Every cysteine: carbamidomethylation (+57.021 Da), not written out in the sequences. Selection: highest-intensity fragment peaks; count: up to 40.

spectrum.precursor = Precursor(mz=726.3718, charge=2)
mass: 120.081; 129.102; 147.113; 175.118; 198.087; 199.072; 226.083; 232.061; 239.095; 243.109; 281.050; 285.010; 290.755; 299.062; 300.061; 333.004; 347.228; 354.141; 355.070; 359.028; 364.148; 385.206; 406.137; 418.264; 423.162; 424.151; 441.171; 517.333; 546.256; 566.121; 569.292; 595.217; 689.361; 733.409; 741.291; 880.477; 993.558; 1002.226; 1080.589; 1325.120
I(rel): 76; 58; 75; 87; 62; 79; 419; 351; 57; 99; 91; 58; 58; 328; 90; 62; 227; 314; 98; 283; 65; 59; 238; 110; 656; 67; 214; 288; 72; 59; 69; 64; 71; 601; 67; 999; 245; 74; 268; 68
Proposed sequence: ENQSLFSEVASLK
Confidence in the match: 0.99
Modified residues: none
Molecular formula: C63H102N16O23
Matched intensity: 55%
From protein: Centrosomal protein of 162 kDa (CEP162, Q5TB80)
Protein positions: 748-760
Order not shown by the fragments: E1-Q3, S7-E8, S11-L12
Ions assigned: 147.11: y1 | 347.23: y3 | 418.26: y4 | 517.33: y5 | 733.41: y7 | 880.48: y8 | 993.56: y9 | 1080.59: y10 | 129.10: y1-H2O | 226.08: b2-H2O | 354.14: b3-H2O | 441.17: b4-H2O | 243.11: internal NQ | 364.15: internal FSE | 120.08: imm. F

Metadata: Sample origin: Homo sapiens. Proteolysis: trypsin. Fragmentation was done with HCD.